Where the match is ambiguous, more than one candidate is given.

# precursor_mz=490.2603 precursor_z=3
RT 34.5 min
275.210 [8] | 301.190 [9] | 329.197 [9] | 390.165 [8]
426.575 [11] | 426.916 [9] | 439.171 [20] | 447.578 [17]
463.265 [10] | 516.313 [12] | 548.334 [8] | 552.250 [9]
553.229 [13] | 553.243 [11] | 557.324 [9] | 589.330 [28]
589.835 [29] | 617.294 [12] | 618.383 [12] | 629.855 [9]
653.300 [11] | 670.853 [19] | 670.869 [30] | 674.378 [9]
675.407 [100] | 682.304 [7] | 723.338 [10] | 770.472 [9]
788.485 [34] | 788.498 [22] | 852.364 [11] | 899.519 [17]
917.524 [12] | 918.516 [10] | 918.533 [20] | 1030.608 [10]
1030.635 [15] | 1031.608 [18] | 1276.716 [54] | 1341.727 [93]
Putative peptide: GAYM(ox)IEIGEITKK - near certain
Monoisotopic mass: 1467.7643 Da
Error: -3.6 ppm
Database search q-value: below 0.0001
Observed mass: 1467.759 Da
Residues whose order the peaks leave open: G1-A2, E9-T11
Fragment ions:
275.210 [8] [y2] | 301.190 [9] [?] | 329.197 [9] [y6-18^2] | 390.165 [8] [?]
426.575 [11] [?] | 426.916 [9] [?] | 439.171 [20] [b4] | 447.578 [17] [y11^3]
463.265 [10] [?] | 516.313 [12] [?] | 548.334 [8] [?] | 552.250 [9] [b5]
553.229 [13] [?] | 553.243 [11] [?] | 557.324 [9] [?] | 589.330 [28] [y10^2]
589.835 [29] [y10^2+i] | 617.294 [12] [b6-64] | 618.383 [12] [y5] | 629.855 [9] [?]
653.300 [11] [?] | 670.853 [19] [y11^2] | 670.869 [30] [?] | 674.378 [9] [?]
675.407 [100] [y6] | 682.304 [7] [?] | 723.338 [10] [?] | 770.472 [9] [y7-18]
788.485 [34] [y7] | 788.498 [22] [?] | 852.364 [11] [?] | 899.519 [17] [y8-18]
917.524 [12] [y8] | 918.516 [10] [?] | 918.533 [20] [?] | 1030.608 [10] [y9]
1030.635 [15] [?] | 1031.608 [18] [?] | 1276.716 [54] [y11-64] | 1341.727 [93] [?]

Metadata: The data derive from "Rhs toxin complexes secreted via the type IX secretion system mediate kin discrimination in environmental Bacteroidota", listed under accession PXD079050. This one is from Chryseobacterium nematophagum. The sample: material: culture supernatant (secreted proteins); genotype: wild type; time: overnight culture; extract: TCA precipitation. Enzyme used for proteolysis: trypsin. MS/MS acquired on timsTOF HT.